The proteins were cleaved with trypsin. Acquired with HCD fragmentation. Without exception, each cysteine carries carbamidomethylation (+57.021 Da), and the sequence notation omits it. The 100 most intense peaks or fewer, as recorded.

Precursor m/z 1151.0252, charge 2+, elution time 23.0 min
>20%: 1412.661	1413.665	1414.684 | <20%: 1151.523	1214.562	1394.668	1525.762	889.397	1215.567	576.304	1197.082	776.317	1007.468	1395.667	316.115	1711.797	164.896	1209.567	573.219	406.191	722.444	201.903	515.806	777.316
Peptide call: DAESSTGQIPTPTESSHGISDGK (strong)
Elemental formula: C93H149N27O41
Calculated mass: 2300.0404 Da
Mass error: -2.0 ppm
Backbone bonds with an ion: 6 of 22
Precursor neutral mass: 2300.036 Da
What each peak is: 406.191 y4, 576.304 y6, 1214.562 y12, 1412.661 y14, 1525.762 y15, 316.115 b3, 776.317 b8, 889.397 b9, 1394.668 y14-H2O, 573.219 b6-H2O, 777.316 b8 M+1, 1215.567 y12 M+1, 1395.667 y14-H2O M+1, 1413.665 y14 M+1